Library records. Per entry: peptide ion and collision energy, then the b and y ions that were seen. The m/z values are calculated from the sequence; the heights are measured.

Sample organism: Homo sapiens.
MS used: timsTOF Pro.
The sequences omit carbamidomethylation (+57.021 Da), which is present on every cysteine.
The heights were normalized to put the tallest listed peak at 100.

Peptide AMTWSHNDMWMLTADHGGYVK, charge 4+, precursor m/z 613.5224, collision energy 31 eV
423.709 84 = y8^2+
466.266 26 = y4
474.233 17 = y9^2+
523.287 39 = y5
530.775 66 = y10^2+
577.244 26 = b5
596.295 90 = y11^2+
660.346 100 = y6
775.373 99 = y7
828.346 8 = b7
846.410 63 = y8
869.390 48 = y15^2+
943.373 86 = b8
947.458 38 = y9
981.435 61 = y17^2+
1060.542 15 = y10
1074.413 40 = b9
1190.519 38 = y20^2+
1191.583 8 = y11

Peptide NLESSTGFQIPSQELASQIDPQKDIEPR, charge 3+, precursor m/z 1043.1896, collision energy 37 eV
228.134 87 = b2
357.177 57 = b3
444.209 50 = b4
514.298 67 = y4
531.241 91 = b5
629.325 87 = y5
632.289 57 = b6
689.310 66 = b7
713.370 79 = y12^2+
805.431 7 = y14^2+
836.378 80 = b8
869.952 74 = y15^2+
964.437 33 = b9
977.497 57 = y17^2+
982.532 43 = y8
1026.024 71 = y18^2+
1077.521 59 = b10
1082.566 74 = y19^2+
1097.559 97 = y9
1146.595 36 = y20^2+
1220.129 7 = y21^2+
1248.640 59 = y22^2+
1250.122 100 = b23^2+
1307.635 53 = b24^2+
1342.680 79 = y24^2+
1386.196 29 = y25^2+
1428.698 37 = b26^2+
1450.717 46 = y26^2+

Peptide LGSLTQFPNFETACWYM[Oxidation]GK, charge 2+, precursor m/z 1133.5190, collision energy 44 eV
514.233 100 = y4
700.312 67 = y5
747.404 66 = b7
860.343 22 = y6
931.380 56 = y7
958.499 44 = b9
1519.634 75 = y12

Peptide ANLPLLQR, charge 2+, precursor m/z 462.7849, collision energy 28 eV
186.087 19 = b2
299.171 27 = b3
303.178 29 = y2
396.224 44 = b4
416.262 15 = y3
509.308 21 = b5
529.346 27 = y4
622.392 8 = b6
626.398 100 = y5
739.482 15 = y6
853.525 15 = y7

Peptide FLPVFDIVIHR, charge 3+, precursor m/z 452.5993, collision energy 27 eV
312.178 57 = y2
319.211 100 = y5^2+
425.262 9 = y3
524.330 86 = y4
752.441 76 = y6
899.510 63 = y7

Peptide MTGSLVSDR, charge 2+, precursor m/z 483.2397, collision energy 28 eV
233.095 46 = b2
290.146 29 = y2
377.149 38 = b4
377.178 45 = y3
476.246 27 = y4
589.330 66 = y5
676.362 20 = y6
733.384 100 = y7
834.432 62 = y8

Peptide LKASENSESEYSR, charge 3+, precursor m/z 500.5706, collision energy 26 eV
262.151 88 = y2
322.174 100 = b6^2+
425.214 75 = y3
430.211 30 = b8^2+
529.298 50 = b5
538.249 43 = b10^2+
554.257 28 = y4
641.289 98 = y5
643.341 53 = b6
730.373 47 = b7
770.332 39 = y6
857.364 32 = y7
859.416 34 = b8

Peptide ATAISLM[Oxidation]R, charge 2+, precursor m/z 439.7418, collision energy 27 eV
244.129 22 = b3
322.154 16 = y2
435.238 29 = y3
522.270 100 = y4
635.354 39 = y5
706.392 85 = y6
807.439 24 = y7

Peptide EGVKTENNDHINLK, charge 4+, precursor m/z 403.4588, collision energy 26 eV
260.197 76 = y2
286.140 25 = b3
312.695 70 = y5^2+
370.208 62 = y6^2+
374.240 100 = y3
484.251 80 = y8^2+
487.324 64 = y4
494.223 62 = b9^2+
548.773 58 = y9^2+
599.297 45 = y10^2+
624.383 26 = y5
644.325 80 = b6
853.453 65 = y7
967.496 67 = y8
987.438 62 = b9

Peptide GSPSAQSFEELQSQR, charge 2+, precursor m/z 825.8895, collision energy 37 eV
390.210 11 = y3
400.183 100 = b5
518.268 21 = y4
528.241 37 = b6
631.352 19 = y5
760.395 22 = y6
889.437 12 = y7
891.384 23 = b9
1020.427 21 = b10
1036.506 14 = y8
1123.538 35 = y9
1251.596 15 = y10

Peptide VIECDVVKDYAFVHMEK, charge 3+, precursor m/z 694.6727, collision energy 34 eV
342.202 45 = b3
407.196 67 = y3
544.255 100 = y4
617.260 68 = b5
634.311 56 = y10^2+
643.323 84 = y5
790.392 17 = y6
790.893 76 = y13^2+
815.397 22 = b7
861.429 71 = y7
870.908 72 = y14^2+
935.429 59 = y15^2+
991.971 57 = y16^2+
1024.492 36 = y8
1058.519 45 = b9
1139.519 32 = y9
1267.614 34 = y10